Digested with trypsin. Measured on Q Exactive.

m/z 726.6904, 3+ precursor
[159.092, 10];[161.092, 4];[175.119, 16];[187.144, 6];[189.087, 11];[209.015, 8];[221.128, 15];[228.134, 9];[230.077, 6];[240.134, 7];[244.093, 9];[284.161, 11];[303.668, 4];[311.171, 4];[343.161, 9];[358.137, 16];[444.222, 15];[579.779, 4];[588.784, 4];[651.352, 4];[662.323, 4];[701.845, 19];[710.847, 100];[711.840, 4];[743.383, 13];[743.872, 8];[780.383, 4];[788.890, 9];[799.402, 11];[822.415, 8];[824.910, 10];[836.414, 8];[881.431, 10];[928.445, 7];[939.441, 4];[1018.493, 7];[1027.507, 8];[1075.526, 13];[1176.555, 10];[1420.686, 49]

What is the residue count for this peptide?
Length: 20 residues.

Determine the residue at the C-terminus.
R, that is, arginine.

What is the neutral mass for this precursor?
In daltons, 2177.049, from (m/z − 1.00728) × 3.

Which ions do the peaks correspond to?
710.847 -> y12^2+ | 1420.686 -> y12 | 701.845 -> y12-18^2+ | 175.119 -> y1 | 358.137 -> int NDAG | 1075.526 -> y9 | 189.087 -> b2 | 284.161 -> b3-18 | 881.431 -> y7 | 1176.555 -> y10 | 343.161 -> int IND | 228.134 -> int IN | 788.890 -> y14^2+ | 244.093 -> int DAG | 1018.493 -> y8 | 230.077 -> int ND | 588.784 -> y10^2+ | 651.352 -> y5 | 161.092 -> a2 | 662.323 -> y11^2+ | 579.779 -> y10-18^2+ | 780.383 -> y6

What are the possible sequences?
STINDAGVPFTGHTEYLAER (confidence 0.99)

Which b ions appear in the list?
b2.